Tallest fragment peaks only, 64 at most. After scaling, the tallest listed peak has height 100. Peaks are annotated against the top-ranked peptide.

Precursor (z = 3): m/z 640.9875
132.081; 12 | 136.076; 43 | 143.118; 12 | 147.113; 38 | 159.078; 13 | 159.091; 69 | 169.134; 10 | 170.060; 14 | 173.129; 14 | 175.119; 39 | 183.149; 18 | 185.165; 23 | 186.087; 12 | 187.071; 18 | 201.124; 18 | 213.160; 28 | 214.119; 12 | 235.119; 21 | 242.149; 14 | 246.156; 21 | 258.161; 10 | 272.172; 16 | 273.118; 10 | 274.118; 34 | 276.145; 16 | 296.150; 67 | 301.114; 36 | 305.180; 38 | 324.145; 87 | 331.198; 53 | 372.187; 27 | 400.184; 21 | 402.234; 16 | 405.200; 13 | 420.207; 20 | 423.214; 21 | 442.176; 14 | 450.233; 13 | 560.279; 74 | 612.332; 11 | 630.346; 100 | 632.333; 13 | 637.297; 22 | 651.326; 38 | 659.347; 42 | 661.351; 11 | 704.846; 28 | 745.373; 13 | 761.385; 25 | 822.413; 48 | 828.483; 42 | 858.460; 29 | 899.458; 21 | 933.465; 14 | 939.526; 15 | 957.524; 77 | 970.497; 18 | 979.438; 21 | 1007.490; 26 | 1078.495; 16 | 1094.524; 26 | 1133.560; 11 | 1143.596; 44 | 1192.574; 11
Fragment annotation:
136.076,Imm-Y
147.113,y1
159.078,a2
187.071,b2
242.149,internal LGA
273.118,a3
301.114,b3
331.198,y3
372.187,a4
400.184,b4
402.234,y4
450.233,y9++
661.351,y7
704.846,y14++
745.373,y8-NH3
761.385,y15++
899.458,y9
970.497,y10
1133.560,y11
Putative IDs:
1) ADNVLGAFYAHTSTAAPSK - 99%
Mods: none; Elemental formula: C85H129N23O28; Theoretical neutral mass: 1919.9377 Da; Precursor error: +1.5 ppm; Share of listed intensity explained: 24%; Bond coverage: 11 of 18; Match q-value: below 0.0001; Observed mass: 1919.941 Da; Residues the ladder does not order: A1-D2, G6-F8, H11-T12, S13-A15, P17-S18

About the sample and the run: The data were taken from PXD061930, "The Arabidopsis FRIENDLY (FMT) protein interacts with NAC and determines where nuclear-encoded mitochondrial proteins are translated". Sample source (organism): Arabidopsis thaliana. The study asks which proteins are near the Arabidopsis FRIENDLY (FMT) protein during translation, using TurboID proximity labelling. Seedlings expressing Turbo-FMT or the Turbo-YFP control were labelled with biotin, with or without prior cycloheximide to block translation. Biotinylated proteins were purified and identified by LC-MS/MS. Proteins were digested with trypsin. Instrument = Q Exactive Plus.